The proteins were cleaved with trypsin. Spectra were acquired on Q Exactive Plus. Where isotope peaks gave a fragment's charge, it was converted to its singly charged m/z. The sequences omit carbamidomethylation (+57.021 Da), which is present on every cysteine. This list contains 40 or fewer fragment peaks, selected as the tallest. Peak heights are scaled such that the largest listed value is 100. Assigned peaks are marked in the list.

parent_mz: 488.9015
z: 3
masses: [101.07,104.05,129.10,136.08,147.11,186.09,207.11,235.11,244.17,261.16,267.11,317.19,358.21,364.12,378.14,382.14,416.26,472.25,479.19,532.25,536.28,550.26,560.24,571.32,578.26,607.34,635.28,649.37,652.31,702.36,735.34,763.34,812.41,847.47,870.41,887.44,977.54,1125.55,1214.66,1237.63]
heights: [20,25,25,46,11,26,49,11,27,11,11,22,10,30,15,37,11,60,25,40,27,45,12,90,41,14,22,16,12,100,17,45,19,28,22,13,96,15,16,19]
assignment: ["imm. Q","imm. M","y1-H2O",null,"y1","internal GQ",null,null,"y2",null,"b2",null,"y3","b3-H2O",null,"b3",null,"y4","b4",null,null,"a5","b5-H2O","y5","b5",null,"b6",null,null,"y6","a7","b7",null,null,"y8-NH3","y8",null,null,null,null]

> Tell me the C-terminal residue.
Lysine, written K.

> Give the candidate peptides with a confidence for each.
{"EHDPVGQMVNNPK": 0.99}

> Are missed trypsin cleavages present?
Count: 0.